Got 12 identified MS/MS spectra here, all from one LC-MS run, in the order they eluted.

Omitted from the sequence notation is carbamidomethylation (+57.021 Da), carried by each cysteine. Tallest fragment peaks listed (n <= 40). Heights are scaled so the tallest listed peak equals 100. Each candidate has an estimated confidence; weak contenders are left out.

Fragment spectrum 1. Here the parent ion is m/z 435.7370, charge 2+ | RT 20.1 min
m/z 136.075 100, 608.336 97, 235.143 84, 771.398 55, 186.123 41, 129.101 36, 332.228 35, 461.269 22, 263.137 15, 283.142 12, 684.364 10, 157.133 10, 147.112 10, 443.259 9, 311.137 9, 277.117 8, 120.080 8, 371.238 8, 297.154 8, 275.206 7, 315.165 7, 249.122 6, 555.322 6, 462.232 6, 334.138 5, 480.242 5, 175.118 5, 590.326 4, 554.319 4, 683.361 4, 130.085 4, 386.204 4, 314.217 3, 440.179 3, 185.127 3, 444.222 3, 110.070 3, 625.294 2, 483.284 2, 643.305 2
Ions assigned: y1 (147.11) | y2 (275.21) | y3 (332.23) | y4 (461.27) | y5 (608.34) | y6 (771.40) | y6++ (386.20) | b2 (263.14) | y1-H2O (129.10) | y1-NH3 (130.09) | y3-H2O (314.22) | y4-H2O (443.26) | y5-H2O (590.33) | a2 (235.14) | internal GK (186.12) | internal FE-CO (249.12) | internal FE (277.12) | internal YF-CO (283.14) | internal EGK-H2O (297.15) | internal YF (311.14) | internal EGK (315.17) | internal FEG (334.14) | internal YFE (440.18) | internal FEGK (462.23) | immonium F (120.08) | immonium Y (136.08)
First choice: VYFEGKK
Match confidence: confident, 99%
Backbone bonds with an ion: 6 of 6

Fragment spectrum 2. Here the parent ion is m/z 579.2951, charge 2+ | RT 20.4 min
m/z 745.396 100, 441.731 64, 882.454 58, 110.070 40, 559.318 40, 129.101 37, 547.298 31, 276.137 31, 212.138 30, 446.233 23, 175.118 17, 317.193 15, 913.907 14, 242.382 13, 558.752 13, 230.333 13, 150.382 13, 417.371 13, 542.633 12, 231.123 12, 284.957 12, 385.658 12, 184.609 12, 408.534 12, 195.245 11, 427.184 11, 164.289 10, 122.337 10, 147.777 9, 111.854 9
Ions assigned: y1 (175.12) | y3 (317.19) | y4 (446.23) | y5 (559.32) | y6 (745.40) | y7 (882.45) | y7++ (441.73) | b2 (276.14) | b2-CH4SO (212.14) | precursor-CH4SO++ (547.30) | immonium H (110.07)
First choice: M[Oxidation]KHWIEAAR
Match confidence: confident, 99%
Backbone bonds with an ion: 6 of 8

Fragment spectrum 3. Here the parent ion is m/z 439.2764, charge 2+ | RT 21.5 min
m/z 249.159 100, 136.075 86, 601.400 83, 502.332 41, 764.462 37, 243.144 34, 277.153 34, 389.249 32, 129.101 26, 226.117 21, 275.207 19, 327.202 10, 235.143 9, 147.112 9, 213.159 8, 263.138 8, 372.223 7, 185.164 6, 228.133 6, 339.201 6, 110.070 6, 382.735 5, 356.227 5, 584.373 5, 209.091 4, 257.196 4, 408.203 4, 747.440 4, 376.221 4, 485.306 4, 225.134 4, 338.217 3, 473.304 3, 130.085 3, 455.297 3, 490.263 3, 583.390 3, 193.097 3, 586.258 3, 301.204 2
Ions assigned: y1 (147.11) | y2 (275.21) | y3 (389.25) | y4 (502.33) | y5 (601.40) | y5++ (301.20) | y6 (764.46) | y6++ (382.74) | b2 (277.15) | b3 (376.22) | y1-H2O (129.10) | y1-NH3 (130.09) | y2-H2O (257.20) | y3-NH3 (372.22) | y4-NH3 (485.31) | y5-NH3 (584.37) | y6-NH3 (747.44) | a2 (249.16) | internal VI-CO (185.16) | internal VI (213.16) | internal IN (228.13) | internal YV-CO (235.14) | internal NK (243.14) | internal YV (263.14) | internal VIN (327.20) | internal INK (356.23) | internal VINK (455.30) | internal YVIN (490.26) | immonium Y (136.08)
First choice: LYVINKK
Match confidence: confident, 99%
Backbone bonds with an ion: 6 of 6

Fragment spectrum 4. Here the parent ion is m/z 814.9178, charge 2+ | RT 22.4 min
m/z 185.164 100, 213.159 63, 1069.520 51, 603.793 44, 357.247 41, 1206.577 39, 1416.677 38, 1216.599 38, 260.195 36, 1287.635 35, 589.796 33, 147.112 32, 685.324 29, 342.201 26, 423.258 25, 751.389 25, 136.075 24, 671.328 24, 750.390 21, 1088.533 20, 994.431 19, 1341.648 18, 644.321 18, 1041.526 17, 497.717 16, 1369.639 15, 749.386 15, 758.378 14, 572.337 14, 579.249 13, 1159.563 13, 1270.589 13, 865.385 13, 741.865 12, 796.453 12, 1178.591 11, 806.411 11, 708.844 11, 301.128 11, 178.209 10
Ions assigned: y1 (147.11) | y2 (260.20) | y3 (423.26) | y9 (1088.53) | y11 (1216.60) | y12 (1287.64) | y12++ (644.32) | y13 (1416.68) | y13++ (708.84) | y14++ (758.38) | b2 (213.16) | b3 (342.20) | b11 (1069.52) | b12 (1206.58) | b12++ (603.79) | b13 (1369.64) | b13++ (685.32) | b14++ (741.87) | a2 (185.16) | a11 (1041.53) | a12 (1178.59) | a13 (1341.65) | precursor-NH3++ (806.41) | internal HY (301.13) | immonium Y (136.08)
First choice: LVEAGAGGREEHYLK
Match confidence: confident, 99%
Backbone bonds with an ion: 9 of 14

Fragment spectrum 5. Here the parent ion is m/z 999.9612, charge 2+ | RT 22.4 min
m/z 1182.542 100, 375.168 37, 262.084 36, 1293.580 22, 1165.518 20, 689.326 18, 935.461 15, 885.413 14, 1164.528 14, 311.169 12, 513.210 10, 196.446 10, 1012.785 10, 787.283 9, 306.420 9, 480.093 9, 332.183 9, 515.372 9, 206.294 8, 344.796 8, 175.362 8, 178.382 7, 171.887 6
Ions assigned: y8 (885.41) | y11 (1182.54) | b2 (262.08) | b3 (375.17) | b6 (689.33) | y11-H2O (1164.53) | y11-NH3 (1165.52) | y12-NH3 (1293.58) | b3-CH4SO (311.17)
First choice: M[Oxidation]NLSNLQPAEGSTHNQNK
Match confidence: probable, 90%
Backbone bonds with an ion: 5 of 17

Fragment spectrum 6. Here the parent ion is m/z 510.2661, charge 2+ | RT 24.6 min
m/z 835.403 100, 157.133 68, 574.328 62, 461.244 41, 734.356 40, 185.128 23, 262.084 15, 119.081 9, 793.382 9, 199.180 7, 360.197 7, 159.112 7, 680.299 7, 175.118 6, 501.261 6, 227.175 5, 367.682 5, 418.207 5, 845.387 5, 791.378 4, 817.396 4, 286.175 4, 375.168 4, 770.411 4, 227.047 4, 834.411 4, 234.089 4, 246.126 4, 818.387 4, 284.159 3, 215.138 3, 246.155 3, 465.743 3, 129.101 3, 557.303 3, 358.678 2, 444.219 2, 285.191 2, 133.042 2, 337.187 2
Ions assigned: y1 (175.12) | y2 (246.16) | y3 (360.20) | y4 (461.24) | y5 (574.33) | y6 (734.36) | y6++ (367.68) | y7 (835.40) | y7++ (418.21) | b2 (185.13) | b3 (286.18) | y4-NH3 (444.22) | y5-NH3 (557.30) | y6-H2O++ (358.68) | y7-H2O (817.40) | y8-H2O++ (465.74) | a2 (157.13) | precursor-H2O++ (501.26) | internal IT (215.14) | internal TC-CO (234.09) | internal TC (262.08) | internal ITC (375.17) | immonium C(cam) (133.04)
First choice: AITCLTNAR
Match confidence: confident, 99%
Backbone bonds with an ion: 7 of 8

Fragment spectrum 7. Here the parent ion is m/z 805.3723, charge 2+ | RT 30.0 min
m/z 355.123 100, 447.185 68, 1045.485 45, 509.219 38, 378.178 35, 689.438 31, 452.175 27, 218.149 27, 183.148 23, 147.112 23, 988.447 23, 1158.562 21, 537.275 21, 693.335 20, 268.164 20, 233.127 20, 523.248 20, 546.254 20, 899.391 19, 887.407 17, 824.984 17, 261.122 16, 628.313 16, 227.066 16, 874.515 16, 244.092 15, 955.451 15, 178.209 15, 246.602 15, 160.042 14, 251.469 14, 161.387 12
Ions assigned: y1 (147.11) | y2 (218.15) | y3 (378.18) | y4 (509.22) | y6 (693.34) | y8 (887.41) | y10 (1045.49) | y10++ (523.25) | y11 (1158.56) | y12++ (628.31) | b2 (227.07) | b3 (355.12) | b4 (452.18) | b10 (988.45) | b9-H2O (899.39) | internal DQ (244.09) | internal PLG (268.16)
First choice: [Gln->pyro-Glu]-QDQPLGTGHAIMCAK
Match confidence: confident, 99%
Backbone bonds with an ion: 11 of 14

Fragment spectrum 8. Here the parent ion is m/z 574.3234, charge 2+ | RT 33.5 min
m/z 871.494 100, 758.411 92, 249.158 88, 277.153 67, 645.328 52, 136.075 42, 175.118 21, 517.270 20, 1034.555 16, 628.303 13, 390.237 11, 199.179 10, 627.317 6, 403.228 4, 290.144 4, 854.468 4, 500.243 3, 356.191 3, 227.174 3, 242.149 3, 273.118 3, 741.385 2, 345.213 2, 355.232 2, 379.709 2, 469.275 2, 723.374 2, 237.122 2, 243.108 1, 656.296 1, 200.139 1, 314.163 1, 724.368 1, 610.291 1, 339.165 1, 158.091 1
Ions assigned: y1 (175.12) | y2 (290.14) | y3 (403.23) | y4 (517.27) | y5 (645.33) | y6 (758.41) | y6++ (379.71) | y7 (871.49) | y8 (1034.56) | b2 (277.15) | b3 (390.24) | y1-NH3 (158.09) | y2-NH3 (273.12) | y4-NH3 (500.24) | y5-H2O (627.32) | y5-NH3 (628.30) | y5-H2O++ (314.16) | y6-NH3 (741.39) | y7-NH3 (854.47) | a2 (249.16) | internal II-CO (199.18) | internal II (227.17) | internal IQ (242.15) | internal QN (243.11) | internal IIQ (355.23) | internal IQN (356.19) | internal IIQN (469.28) | immonium Y (136.08)
First choice: LYIIQNIDR
Match confidence: confident, 99%
Backbone bonds with an ion: 8 of 8

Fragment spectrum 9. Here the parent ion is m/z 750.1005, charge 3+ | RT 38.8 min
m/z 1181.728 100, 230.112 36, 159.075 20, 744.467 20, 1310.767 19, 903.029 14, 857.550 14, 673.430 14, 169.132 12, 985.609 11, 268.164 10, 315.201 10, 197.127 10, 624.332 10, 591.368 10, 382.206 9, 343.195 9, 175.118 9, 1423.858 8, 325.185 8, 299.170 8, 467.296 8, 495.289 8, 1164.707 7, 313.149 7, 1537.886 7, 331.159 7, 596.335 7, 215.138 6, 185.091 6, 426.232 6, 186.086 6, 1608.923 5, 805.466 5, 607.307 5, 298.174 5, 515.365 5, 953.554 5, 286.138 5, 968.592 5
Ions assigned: y1 (175.12) | y4 (515.37) | y6 (673.43) | y7 (744.47) | y8 (857.55) | y9 (985.61) | y11 (1181.73) | y11++ (591.37) | y12 (1310.77) | y13 (1423.86) | y14 (1537.89) | y15 (1608.92) | y17++ (903.03) | y18++ (953.55) | b2 (159.08) | b3 (230.11) | b4 (343.20) | y11-NH3 (1164.71) | b4-H2O (325.19) | b5-H2O (426.23) | a4 (315.20) | internal PV-CO (169.13) | internal AN (186.09) | internal PV (197.13) | internal IT (215.14) | internal PVA (268.16) | internal TPV (298.17) | internal ANL (299.17) | internal PVAN (382.21) | internal PVANL (495.29) | internal PVANLE (624.33)
First choice: TGAITPVANLEPVQLAGTIVKR
Match confidence: confident, 99%
Backbone bonds with an ion: 15 of 21

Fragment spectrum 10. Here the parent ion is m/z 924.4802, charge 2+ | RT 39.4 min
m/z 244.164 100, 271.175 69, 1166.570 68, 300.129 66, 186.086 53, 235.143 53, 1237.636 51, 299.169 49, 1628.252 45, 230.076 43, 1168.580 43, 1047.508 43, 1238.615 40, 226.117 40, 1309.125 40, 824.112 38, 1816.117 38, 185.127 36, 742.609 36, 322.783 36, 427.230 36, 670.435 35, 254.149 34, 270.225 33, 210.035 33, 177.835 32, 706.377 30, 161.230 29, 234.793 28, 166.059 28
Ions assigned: y2 (244.16) | y11 (1166.57) | y12 (1237.64) | b3 (186.09) | b4 (299.17) | b5 (427.23) | a4 (271.18)
First choice: AGGIQAIAGMTFGTQSIPK
Match confidence: probable, 90%
Backbone bonds with an ion: 6 of 18

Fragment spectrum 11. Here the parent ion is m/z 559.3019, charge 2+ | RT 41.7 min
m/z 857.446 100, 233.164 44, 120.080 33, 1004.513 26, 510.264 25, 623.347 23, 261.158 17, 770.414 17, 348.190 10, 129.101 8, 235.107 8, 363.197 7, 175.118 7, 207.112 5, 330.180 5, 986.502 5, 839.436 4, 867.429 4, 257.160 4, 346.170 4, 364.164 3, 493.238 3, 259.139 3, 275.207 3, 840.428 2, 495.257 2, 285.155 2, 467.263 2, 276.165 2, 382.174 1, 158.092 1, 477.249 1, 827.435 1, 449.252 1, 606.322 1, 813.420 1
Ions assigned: y1 (175.12) | y2 (276.17) | y3 (363.20) | y4 (510.26) | y5 (623.35) | y6 (770.41) | y7 (857.45) | y8 (1004.51) | b2 (261.16) | b3 (348.19) | b4 (495.26) | y1-NH3 (158.09) | y2-NH3 (259.14) | y3-NH3 (346.17) | y4-NH3 (493.24) | y5-NH3 (606.32) | y7-H2O (839.44) | y7-NH3 (840.43) | y8-H2O (986.50) | b3-H2O (330.18) | b4-H2O (477.25) | a2 (233.16) | a4 (467.26) | internal FS-CO (207.11) | internal FS (235.11) | internal FSF-H2O (364.16) | internal FSF (382.17) | immonium F (120.08)
First choice: IFSFLFSTR
Match confidence: confident, 99%
Backbone bonds with an ion: 8 of 8

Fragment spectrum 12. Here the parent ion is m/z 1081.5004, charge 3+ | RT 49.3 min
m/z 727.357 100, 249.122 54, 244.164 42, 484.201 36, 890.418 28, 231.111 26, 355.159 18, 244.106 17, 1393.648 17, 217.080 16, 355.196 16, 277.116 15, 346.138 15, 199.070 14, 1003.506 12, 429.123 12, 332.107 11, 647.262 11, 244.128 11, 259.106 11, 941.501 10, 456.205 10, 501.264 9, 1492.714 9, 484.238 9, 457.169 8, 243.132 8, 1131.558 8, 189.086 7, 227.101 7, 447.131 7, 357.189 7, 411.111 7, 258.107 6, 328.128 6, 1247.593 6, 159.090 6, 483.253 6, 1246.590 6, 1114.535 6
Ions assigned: y2 (244.16) | y4 (501.26) | y6 (727.36) | y7 (890.42) | y8 (1003.51) | y9 (1131.56) | y10 (1246.59) | y11 (1393.65) | y12 (1492.71) | b2 (277.12) | y3-H2O (355.20) | y4-H2O (483.25) | y4-NH3 (484.24) | y9-NH3 (1114.54) | b2-H2O (259.11) | b3-H2O (346.14) | a2 (249.12) | internal SE-CO (189.09) | internal SE-H2O (199.07) | internal SE (217.08) | internal PE (227.10) | internal LE (243.13) | internal GW (244.11) | internal DK (244.13) | internal EQ (258.11) | internal SED (332.11) | internal PEQ (355.16) | internal GWL (357.19) | internal SEDD (447.13) | internal PEQE (484.20) | immonium W (159.09) | y10 isotope (1247.59)
First choice: EFSEDDSVGWLEIDKVFDQLYPEQEPK
Match confidence: probable, 90%
Backbone bonds with an ion: 10 of 26

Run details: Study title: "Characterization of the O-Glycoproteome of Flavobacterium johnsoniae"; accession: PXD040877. The sample is from Flavobacterium johnsoniae UW101. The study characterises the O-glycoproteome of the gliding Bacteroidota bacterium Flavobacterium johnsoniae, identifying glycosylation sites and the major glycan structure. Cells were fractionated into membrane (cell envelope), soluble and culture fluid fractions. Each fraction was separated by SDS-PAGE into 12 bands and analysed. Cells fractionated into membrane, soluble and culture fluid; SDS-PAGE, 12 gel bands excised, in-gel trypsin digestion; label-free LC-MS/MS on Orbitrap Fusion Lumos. Conditions of this sample: strain: UW101; material: soluble fraction; extract: SDS-PAGE gel bands, trypsin digest. Digest: trypsin. Mass spectrometer: Orbitrap Fusion Lumos.